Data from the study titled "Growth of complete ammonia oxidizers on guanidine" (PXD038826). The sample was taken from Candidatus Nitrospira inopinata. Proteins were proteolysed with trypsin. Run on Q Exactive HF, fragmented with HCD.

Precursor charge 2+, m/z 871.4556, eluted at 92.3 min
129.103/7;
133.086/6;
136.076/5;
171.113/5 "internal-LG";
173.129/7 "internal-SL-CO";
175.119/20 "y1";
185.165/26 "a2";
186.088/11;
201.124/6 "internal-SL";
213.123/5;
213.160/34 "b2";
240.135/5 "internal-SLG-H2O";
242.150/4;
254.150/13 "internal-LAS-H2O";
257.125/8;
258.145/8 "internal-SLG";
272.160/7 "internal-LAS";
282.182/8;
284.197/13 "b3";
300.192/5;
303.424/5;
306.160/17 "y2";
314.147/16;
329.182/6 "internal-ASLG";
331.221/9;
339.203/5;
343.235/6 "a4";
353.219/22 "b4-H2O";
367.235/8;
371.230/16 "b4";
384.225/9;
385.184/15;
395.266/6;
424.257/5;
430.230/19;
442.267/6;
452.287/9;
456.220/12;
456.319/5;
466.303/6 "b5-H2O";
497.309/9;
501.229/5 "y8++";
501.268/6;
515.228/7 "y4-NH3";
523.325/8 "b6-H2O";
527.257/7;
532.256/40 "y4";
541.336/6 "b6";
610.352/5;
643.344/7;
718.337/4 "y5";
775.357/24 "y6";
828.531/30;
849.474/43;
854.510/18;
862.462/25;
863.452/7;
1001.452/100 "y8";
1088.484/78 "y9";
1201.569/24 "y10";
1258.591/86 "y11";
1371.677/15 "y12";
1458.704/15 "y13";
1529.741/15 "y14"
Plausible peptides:
- VLASLGLSPEGWPEMR (secure, 99%)
Mods: none
Molecular formula: C78H124N20O23S
Precursor error: +5.6 ppm
Cleavages seen: 12 of 15
Protein: Uncharacterized protein (NITINOP_0677, A0A0S4KTF0)
Protein's organism: Candidatus Nitrospira
Measured neutral mass: 1740.897 Da
Order taken from the database: V1-L2, P9-E10, P13-E14